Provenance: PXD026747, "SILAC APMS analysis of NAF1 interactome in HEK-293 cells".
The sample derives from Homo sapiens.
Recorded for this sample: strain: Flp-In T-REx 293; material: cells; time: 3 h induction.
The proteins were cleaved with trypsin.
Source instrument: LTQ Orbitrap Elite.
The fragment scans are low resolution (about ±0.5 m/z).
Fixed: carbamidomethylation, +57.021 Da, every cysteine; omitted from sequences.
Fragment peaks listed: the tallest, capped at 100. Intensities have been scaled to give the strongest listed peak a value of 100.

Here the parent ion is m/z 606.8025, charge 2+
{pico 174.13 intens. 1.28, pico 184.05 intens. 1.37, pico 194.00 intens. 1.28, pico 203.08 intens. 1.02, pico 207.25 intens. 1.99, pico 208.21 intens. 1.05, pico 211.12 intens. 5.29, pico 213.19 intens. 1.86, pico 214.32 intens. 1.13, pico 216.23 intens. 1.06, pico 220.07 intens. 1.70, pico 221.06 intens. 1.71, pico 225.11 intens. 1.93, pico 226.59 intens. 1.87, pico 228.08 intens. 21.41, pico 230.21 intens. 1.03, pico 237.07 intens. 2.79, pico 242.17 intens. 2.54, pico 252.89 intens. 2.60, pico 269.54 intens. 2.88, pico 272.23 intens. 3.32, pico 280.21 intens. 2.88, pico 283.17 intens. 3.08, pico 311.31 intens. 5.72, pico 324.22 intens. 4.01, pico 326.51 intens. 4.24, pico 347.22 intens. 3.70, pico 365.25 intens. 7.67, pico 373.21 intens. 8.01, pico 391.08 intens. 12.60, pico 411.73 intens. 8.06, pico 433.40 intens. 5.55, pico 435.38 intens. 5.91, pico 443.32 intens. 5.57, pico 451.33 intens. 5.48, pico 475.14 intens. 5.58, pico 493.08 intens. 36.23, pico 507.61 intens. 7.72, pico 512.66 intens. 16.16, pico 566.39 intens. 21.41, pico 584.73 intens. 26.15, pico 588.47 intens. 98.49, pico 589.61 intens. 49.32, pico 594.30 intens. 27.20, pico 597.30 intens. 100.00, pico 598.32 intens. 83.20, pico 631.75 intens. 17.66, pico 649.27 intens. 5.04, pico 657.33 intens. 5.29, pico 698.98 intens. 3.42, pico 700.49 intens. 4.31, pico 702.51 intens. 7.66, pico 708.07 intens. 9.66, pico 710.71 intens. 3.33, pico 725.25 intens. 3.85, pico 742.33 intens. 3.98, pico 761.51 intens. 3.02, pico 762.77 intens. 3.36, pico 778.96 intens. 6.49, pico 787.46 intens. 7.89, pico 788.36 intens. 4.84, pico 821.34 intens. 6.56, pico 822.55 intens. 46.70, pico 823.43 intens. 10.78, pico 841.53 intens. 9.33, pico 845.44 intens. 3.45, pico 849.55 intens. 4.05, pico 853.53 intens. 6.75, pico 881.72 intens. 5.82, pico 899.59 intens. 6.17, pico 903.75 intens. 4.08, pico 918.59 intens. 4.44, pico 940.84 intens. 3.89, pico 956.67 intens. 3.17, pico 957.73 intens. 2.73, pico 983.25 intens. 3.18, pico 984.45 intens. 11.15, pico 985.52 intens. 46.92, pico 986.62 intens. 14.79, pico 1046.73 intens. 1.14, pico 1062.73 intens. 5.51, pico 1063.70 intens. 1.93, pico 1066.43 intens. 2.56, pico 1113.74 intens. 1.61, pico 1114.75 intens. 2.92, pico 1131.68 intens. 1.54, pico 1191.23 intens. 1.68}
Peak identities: 597.30: y5, 985.52: y8, 822.55: y7, 493.08: y8^2+, 228.08: b2, 986.62: y8 iso1, 391.08: b3, 823.43: y7 iso1, 411.73: y7^2+, 373.21: b3-18, 365.25: y3-17, 311.31: y2, 211.12: b2-17, 725.25: y6
Match: VQYPQSQACK[Label:2H(4)], probability 0.99
Theoretical neutral mass: 1211.5907 Da | Matched intensity: 36% | Species: Homo sapiens | Order not fixed by the main ion series: V1-Q2, S6-A8, C9-K10